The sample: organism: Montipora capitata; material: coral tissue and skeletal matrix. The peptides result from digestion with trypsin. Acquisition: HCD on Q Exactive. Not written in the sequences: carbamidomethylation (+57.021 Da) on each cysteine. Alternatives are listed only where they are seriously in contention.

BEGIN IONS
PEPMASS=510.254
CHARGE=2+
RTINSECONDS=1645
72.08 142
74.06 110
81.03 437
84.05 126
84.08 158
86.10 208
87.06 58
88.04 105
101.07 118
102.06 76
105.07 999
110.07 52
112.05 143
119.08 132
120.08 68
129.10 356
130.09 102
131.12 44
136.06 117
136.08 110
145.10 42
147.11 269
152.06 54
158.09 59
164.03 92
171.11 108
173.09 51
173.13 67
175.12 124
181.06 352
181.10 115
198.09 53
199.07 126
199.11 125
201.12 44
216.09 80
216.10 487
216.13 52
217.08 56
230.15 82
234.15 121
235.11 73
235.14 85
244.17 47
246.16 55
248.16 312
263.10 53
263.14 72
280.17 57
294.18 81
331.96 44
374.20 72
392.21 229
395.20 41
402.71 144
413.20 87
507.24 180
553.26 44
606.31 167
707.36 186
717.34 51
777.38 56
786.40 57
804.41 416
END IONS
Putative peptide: SQPTVDGTSK [0.99]
Formula: C41H70N12O18
Share of listed intensity explained: 44%
Precursor neutral mass: 1018.493 Da
Specificity: one end was not made by the enzyme
Residues the ladder does not order: S1-Q2, G7-T8
Fragment annotation: 72.08 imm. V; 74.06 imm. T; 84.05 imm. Q-NH3; 84.08 imm. K-NH3; 88.04 imm. D; 101.07 imm. Q; 129.10 y1-H2O; 130.09 y1-NH3; 147.11 y1; 198.09 b2-H2O; 199.07 b2-NH3; 216.10 b2; 216.13 y2-H2O; 234.15 y2; 374.20 y4-H2O; 392.21 y4; 402.71 y8(2+); 413.20 internal PTVD; 507.24 y5; 606.31 y6; 707.36 y7; 786.40 y8-H2O; 804.41 y8